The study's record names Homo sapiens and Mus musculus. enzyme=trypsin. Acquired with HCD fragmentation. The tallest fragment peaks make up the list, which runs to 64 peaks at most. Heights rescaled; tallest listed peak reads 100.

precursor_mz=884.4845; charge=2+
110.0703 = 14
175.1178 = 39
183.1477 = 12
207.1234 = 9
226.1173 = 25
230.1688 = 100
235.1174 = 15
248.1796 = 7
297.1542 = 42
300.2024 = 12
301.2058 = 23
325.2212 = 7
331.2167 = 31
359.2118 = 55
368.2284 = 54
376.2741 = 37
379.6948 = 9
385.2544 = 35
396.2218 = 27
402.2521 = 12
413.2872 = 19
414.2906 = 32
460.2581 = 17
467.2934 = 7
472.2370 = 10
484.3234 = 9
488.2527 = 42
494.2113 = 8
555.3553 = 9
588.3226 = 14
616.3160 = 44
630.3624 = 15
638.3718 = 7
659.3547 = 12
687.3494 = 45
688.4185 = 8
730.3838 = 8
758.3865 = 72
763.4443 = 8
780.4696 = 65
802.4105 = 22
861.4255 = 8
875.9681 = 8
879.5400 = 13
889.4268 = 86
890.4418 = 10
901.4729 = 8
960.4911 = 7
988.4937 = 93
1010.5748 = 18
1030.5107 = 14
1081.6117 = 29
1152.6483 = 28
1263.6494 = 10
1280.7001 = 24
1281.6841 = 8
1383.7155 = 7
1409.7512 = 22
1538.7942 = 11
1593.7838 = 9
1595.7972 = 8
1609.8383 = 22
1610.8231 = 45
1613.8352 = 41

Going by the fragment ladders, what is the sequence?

Neutral mass 1766.954 Da (precursor m/z 884.4845, 2+).

y-ion series, C-terminus onward, starting at 19.018 (water plus a proton):
y1 175.1178: +156.1000 = R
y3 385.2544: +210.1366 = a gap consistent with L/I + P
y4 484.3234: +99.0690 = V
y5 555.3553: +71.0319 = A
y7 780.4696: +225.1143 = a gap consistent with P + Q
y8 879.5400: +99.0704 = V
y9 1010.5748: +131.0348 = M
y10 1081.6117: +71.0369 = A
y11 1152.6483: +71.0366 = A
y12 1280.7001: +128.0518 = Q
y13 1409.7512: +129.0511 = E
How far from the last y ion to MH+? 358.21 = E with the terminal +229.16

The b ladder begins at 1.007 (a proton) and is read from the N-terminus:
b1 359.2118: +358.2045 = E with the terminal +229.16
b2 488.2527: +129.0409 = E
b3 616.3160: +128.0633 = Q
b4 687.3494: +71.0334 = A
b5 758.3865: +71.0371 = A
b6 889.4268: +131.0403 = M
b7 988.4937: +99.0669 = V
b(n) 1383.7155: +395.2218 = an unresolved gap
Subtract the last b ion from the whole peptide (MH+, less water): 366.24 = an unresolved gap

Result: [TMT6plex]-EEQAAMV[225.1143]AV[210.1366]R, incomplete where a mass is shown.

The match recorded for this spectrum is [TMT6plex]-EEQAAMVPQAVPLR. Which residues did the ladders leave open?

PQ accounts for the 225.1143 gap (calc. 225.111).
PL accounts for the 210.1366 gap (calc. 210.137).
Total: 1766.955 Da calculated, 1766.954 Da from the precursor.

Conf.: high, 99%
Fragment annotation:
175.1178 y1
226.1173 internal PQ
230.1688 whole tag
297.1542 internal PQA
331.2167 a1
359.2118 b1
368.2284 y3-NH3
385.2544 y3
396.2218 internal VPQA
460.2581 a2
467.2934 y4-NH3
484.3234 y4
488.2527 b2
555.3553 y5
588.3226 a3
616.3160 b3
659.3547 a4
687.3494 b4
758.3865 b5
763.4443 y7-NH3
780.4696 y7
861.4255 a6
875.9681 precursor-NH3²⁺
879.5400 y8
889.4268 b6
988.4937 b7
1010.5748 y9
1081.6117 y10
1152.6483 y11
1280.7001 y12
1383.7155 b11
1409.7512 y13